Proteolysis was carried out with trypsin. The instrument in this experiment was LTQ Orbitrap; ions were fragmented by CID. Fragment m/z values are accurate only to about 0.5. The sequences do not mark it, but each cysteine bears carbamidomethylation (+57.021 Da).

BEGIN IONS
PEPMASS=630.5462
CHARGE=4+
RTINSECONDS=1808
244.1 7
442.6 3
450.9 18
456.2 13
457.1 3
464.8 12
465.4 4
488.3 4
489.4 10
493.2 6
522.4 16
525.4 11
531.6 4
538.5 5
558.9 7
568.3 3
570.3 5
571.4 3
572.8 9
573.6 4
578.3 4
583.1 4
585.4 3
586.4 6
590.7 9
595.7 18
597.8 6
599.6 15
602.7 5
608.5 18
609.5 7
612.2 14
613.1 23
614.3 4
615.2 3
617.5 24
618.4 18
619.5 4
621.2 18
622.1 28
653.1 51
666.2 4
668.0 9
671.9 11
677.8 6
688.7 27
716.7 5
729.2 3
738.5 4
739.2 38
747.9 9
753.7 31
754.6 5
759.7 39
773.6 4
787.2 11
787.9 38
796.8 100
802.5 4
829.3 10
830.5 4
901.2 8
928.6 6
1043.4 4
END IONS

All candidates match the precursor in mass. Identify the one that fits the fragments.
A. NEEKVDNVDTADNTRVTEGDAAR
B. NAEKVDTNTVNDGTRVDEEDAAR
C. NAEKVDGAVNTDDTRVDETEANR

A. b and y ions that find a matching peak: 27 for A, 4 for B and 10 for C.

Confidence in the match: very high, 99%
Annotated peaks: y15++ at 796.8, y12++ at 653.1, y21+++ at 759.7, y14++ at 739.2, y13++ at 688.7, y11++ at 595.7, b11++ at 608.5, b9++ at 522.4, b11-H2O++ at 599.6, b8++ at 464.8, y5+ at 489.4, b7+ at 829.3, b10++ at 572.8, b16++ at 901.2, b2+ at 244.1, b8+ at 928.6, y10++ at 538.5, b12++ at 666.2, b7+ M+1 at 830.5, b14++ at 773.6